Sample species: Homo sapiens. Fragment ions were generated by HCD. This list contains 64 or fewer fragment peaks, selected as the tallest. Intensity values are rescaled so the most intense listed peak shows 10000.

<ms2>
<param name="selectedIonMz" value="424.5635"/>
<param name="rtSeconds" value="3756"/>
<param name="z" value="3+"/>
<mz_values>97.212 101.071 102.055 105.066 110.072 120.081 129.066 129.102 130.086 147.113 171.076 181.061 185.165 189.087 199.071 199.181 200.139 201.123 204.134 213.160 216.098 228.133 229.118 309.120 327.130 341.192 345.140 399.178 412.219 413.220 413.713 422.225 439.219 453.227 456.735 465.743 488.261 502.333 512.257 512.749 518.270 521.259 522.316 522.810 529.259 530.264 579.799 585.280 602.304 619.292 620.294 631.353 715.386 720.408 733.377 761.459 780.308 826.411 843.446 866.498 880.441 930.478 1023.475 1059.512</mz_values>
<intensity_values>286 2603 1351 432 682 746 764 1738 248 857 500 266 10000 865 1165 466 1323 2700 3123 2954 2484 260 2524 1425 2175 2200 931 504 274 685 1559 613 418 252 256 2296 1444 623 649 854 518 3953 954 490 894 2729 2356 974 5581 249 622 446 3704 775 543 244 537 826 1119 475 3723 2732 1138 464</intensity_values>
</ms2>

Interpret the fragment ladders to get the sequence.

Converting the precursor at m/z 424.5635 (3+) to neutral mass gives 1270.669 Da.

y-ion ladder, read starting at the C-terminus, from H2O plus a proton (19.018):
y1 147.113: +128.095 = K
y2 204.134: +57.021 = G
y3 341.192: +137.058 = H
y4 488.261: +147.069 = F
y5 602.304: +114.043 = N
y6 715.386: +113.082 = L/I
y7 843.446: +128.060 = Q
y8 930.478: +87.032 = S
y9 1059.512: +129.034 = E
From the end of the y ladder to the whole peptide (MH+): 212.16 = a mass that would fit L/I + V

So far the sequence reads [212.16 Da]ESQLNFHGK, with masses in place of the unread parts. I and L are not distinguished.

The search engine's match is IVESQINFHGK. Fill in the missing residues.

Gap 212.16 -> IV (212.152)
Peptide mass: 1270.667 Da (calculated).

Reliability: near certain, 99%
Marked peaks: 101.071 (immonium Q), 102.055 (immonium E), 110.072 (immonium H), 120.081 (immonium F), 129.102 (y1-H2O), 130.086 (y1-NH3), 147.113 (y1), 185.165 (a2), 200.139 (internal IN-CO), 201.123 (internal VE-CO), 204.134 (y2), 213.160 (b2), 216.098 (internal SQ), 228.133 (internal IN), 229.118 (internal VE), 327.130 (internal ESQ-H2O), 341.192 (y3), 345.140 (internal ESQ), 399.178 (internal NFH), 413.713 (y7-NH3^2), 422.225 (y7^2), 456.735 (y8-H2O^2), 465.743 (y8^2), 488.261 (y4), 521.259 (y9-H2O^2), 530.264 (y9^2), 579.799 (y10^2), 585.280 (y5-NH3), 602.304 (y5), 715.386 (y6), 843.446 (y7), 930.478 (y8), 1059.512 (y9)